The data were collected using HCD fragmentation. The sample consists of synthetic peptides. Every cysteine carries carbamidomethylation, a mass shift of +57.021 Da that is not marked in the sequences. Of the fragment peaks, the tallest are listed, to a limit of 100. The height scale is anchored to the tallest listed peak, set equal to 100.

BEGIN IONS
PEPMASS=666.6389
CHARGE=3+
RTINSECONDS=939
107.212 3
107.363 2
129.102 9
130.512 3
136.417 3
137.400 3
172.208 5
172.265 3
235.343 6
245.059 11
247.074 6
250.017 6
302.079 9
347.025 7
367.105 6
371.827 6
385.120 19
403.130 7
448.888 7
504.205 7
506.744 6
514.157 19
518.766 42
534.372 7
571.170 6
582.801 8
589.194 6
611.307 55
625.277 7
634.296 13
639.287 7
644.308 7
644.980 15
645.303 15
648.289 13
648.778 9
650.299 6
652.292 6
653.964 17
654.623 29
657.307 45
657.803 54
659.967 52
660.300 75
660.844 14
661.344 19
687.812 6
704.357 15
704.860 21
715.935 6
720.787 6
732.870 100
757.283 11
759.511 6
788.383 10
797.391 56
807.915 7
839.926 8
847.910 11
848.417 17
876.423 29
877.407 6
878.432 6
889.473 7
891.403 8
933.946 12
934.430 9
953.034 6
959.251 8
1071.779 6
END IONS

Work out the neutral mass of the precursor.
1996.895 Da [(m/z − 1.00728) × 3].

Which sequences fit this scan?
MDGTEGSVGQPGPTERSHR - 99%

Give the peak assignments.
247.074 -> b2; 518.766 -> y9++; 582.801 -> y10++; 611.307 -> y11++; 660.844 -> y12++; 661.344 -> y12++ isotope; 704.357 -> y13++; 704.860 -> y13++ isotope; 732.870 -> y14++; 788.383 -> y15-H2O++; 797.391 -> y15++; 847.910 -> y16++; 848.417 -> y16++ isotope; 876.423 -> y17++; 933.946 -> y18++

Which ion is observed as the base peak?
Identity of m/z 732.870: y14++ - the last 14 residues (GSVGQPGPTERSHR), charge 2+.